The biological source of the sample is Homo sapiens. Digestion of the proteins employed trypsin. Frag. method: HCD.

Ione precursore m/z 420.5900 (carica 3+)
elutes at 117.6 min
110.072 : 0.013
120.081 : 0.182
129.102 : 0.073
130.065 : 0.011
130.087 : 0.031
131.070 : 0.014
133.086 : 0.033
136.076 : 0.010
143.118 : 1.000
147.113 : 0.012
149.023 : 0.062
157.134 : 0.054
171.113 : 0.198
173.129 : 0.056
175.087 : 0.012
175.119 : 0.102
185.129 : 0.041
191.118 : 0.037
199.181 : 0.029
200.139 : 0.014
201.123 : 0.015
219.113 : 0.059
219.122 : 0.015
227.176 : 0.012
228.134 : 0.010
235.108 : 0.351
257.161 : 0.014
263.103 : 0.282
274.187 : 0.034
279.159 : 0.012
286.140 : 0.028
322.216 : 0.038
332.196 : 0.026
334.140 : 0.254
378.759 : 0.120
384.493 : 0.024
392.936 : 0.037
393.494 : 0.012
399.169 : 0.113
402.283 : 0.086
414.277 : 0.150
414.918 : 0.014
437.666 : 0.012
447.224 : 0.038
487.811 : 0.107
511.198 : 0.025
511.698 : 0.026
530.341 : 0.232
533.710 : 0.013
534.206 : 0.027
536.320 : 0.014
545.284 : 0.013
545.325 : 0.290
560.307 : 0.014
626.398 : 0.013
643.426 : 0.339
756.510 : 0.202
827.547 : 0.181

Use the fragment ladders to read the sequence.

Precursor (3+) at m/z 420.5900: neutral mass 1258.748 Da.

y fragments, read from the C-terminus, starting with one water and one proton (19.018):
y1 175.119: +156.101 = R
y2 274.187: +99.068 = V
y3 402.283: +128.096 = K
y4 530.341: +128.058 = Q
y5 643.426: +113.085 = L/I
y6 756.510: +113.084 = L/I
y7 827.547: +71.037 = A
Interval from the last y ion to the full peptide (MH+): 432.21 = an unread stretch

b series read N-terminus first; origin at a proton (1.007):
b2 171.113: +170.106 = a gap (could be A + V, or G + L/I, in either order)
b3 286.140: +115.027 = D

b 286.140 plus y 827.547 differs from the neutral mass plus two protons by 147.08 = F

What the steps support is [gap 170.106]DFALLQKVR; they leave the rest open. L stands for leucine or isoleucine, which have the same mass.

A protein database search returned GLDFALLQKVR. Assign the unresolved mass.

The gap of 170.106 is GL, calculated 170.106.
Peptide mass: 1258.740 Da (calculated).

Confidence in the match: highly likely
Assigned peaks: 120.081 (Imm-F), 143.118 (a2), 157.134 (internal AL-CO), 171.113 (b2), 175.119 (y1), 185.129 (internal AL), 191.118 (internal FA-CO), 199.181 (internal LL-CO), 219.113 (internal FA), 227.176 (internal LL), 235.108 (internal DF-CO), 257.161 (y2-NH3), 263.103 (internal DF), 274.187 (y2), 286.140 (b3), 322.216 (y5++), 332.196 (internal FAL), 334.140 (internal DFA), 378.759 (y6++), 402.283 (y3), 414.277 (y7++), 447.224 (internal LDFA), 487.811 (y8++), 530.341 (y4), 536.320 (y9-H2O++), 545.325 (y9++), 626.398 (y5-NH3), 643.426 (y5), 756.510 (y6), 827.547 (y7)